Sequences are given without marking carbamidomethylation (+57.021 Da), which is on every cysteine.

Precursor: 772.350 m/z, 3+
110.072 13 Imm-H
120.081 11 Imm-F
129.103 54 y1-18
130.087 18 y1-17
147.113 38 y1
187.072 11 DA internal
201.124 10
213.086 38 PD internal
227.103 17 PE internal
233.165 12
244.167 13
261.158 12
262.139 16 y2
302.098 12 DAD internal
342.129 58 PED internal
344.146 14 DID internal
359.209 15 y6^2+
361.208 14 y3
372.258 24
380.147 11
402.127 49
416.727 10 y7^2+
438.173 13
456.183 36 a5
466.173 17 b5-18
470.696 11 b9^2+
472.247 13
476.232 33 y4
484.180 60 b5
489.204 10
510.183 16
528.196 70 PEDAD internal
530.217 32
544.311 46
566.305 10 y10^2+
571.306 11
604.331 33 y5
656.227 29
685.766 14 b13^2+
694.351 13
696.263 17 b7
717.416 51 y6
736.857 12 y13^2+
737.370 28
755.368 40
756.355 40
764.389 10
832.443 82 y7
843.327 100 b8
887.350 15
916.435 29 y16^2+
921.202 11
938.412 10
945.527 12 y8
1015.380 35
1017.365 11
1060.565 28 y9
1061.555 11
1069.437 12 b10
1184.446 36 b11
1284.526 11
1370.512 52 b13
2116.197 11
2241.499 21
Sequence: SGDSHPDFPEDADIDLKDVDK (confident, 99%)
Molecular formula: C98H147N25O40
Calculated monoisotopic mass: 2314.0237 Da
From protein: Peptidyl-prolyl cis-trans isomerase D (PPID, Q08752)
Position in protein: 198-218
Organism: Homo sapiens
Precursor neutral mass: 2314.028 Da

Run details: This one is from Homo sapiens. Acquired with HCD fragmentation.